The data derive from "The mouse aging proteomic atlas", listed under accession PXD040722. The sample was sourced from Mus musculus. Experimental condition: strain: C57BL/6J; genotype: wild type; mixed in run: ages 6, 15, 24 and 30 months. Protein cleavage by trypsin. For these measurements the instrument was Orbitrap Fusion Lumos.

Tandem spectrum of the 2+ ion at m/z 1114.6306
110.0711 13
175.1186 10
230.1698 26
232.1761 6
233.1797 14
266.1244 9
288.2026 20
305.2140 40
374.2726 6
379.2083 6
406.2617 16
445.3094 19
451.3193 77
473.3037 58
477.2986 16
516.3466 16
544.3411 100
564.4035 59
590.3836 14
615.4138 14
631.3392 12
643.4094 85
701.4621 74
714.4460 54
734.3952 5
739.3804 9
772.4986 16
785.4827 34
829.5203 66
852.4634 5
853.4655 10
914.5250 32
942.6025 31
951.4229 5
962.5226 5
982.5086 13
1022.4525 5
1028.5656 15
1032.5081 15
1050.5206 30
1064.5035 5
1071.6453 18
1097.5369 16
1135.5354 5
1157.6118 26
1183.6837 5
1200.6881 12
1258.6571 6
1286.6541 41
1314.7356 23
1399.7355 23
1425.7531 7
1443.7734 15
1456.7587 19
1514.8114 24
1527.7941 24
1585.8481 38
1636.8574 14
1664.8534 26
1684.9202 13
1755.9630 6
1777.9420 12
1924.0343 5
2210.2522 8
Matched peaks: 110.0711 immonium H; 266.1244 GAH internal; 305.2140 tag ion; 374.2726 a1; 379.2083 IGAH internal; 445.3094 a2; 451.3193 y1; 473.3037 b2; 516.3466 a3; 544.3411 b3; 564.4035 y2; 615.4138 a4; 643.4094 b4; 701.4621 y3; 714.4460 b5; 772.4986 y4; 785.4827 b6; 829.5203 y5; 914.5250 b7; 942.6025 y6; 1028.5656 b8; 1071.6453 y7; 1157.6118 b9; 1200.6881 y8; 1258.6571 a10; 1286.6541 b10; 1314.7356 y9; 1399.7355 b11; 1425.7531 y10-H2O; 1443.7734 y10; 1456.7587 b12; 1514.8114 y11; 1527.7941 b13; 1585.8481 y12; 1636.8574 a14; 1664.8534 b14; 1684.9202 y13; 1755.9630 y14; 1777.9420 b15
Best hit: (tmtpro)-PAAVAAENEEIGAHIK(tmtpro), 0.99
Calculated monoisotopic mass: 2227.2458 Da; Mass error: +0.4 ppm; Matched intensity: 81%; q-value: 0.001; From protein: Talin-1 (Tln1, P26039); Protein positions: 1902-1917; Organism: Mus musculus; Observed mass: 2227.247 Da; Order taken from the database: P1-A2